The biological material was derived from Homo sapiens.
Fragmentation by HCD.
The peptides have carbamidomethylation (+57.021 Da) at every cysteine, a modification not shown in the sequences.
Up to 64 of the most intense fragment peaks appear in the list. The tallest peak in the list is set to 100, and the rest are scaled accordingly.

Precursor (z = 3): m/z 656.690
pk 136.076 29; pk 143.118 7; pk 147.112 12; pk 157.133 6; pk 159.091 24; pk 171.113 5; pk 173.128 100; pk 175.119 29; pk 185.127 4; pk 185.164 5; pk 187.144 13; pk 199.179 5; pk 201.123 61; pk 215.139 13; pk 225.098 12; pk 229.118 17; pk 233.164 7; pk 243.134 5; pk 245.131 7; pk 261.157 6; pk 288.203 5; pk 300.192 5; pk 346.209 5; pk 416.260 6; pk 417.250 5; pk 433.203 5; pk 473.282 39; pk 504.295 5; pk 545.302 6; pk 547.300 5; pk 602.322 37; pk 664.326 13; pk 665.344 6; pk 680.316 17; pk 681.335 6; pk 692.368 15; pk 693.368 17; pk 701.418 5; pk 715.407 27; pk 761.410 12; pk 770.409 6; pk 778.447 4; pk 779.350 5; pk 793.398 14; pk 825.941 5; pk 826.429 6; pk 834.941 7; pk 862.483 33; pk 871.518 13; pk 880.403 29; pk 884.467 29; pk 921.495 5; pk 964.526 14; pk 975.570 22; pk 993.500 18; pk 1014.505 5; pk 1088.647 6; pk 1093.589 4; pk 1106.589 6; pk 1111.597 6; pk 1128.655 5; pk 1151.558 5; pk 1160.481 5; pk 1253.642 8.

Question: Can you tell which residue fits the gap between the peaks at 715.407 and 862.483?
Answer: The residue matching the gap of 147.076 is phenylalanine (F), residue mass 147.068.

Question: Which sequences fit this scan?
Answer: SLVEQADHILFLEGGAIR (near certain)

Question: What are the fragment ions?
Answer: 157.133 = AI-CO internal | 173.128 = a2 | 175.119 = y1 | 185.127 = AI internal | 201.123 = b2 | 215.139 = LE-CO internal | 229.118 = VE internal | 243.134 = LE internal | 288.203 = y2 | 300.192 = b3 | 416.260 = y4 | 473.282 = y5 | 602.322 = y6 | 715.407 = y7 | 761.410 = y14-H2O^2 | 770.409 = y14^2 | 825.941 = y15-H2O^2 | 826.429 = y15-NH3^2 | 834.941 = y15^2 | 862.483 = y8 | 880.403 = b8 | 884.467 = y16^2 | 975.570 = y9 | 993.500 = b9 | 1088.647 = y10 | 1106.589 = b10 | 1253.642 = b11

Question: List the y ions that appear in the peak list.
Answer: y1, y2, y4, y5, y6, y7, y8, y9, y10, y14, y15 and y16.

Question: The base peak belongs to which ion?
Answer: Assignment for m/z 173.128: a2, i.e. the first 2 residues (SL), charge 1+, minus CO.

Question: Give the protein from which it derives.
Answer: Antigen peptide transporter 1 (TAP1, Q03518), residues 704 to 721.

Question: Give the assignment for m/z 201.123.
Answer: Assignment for m/z 201.123: b2, i.e. the first 2 residues (SL), charge 1+.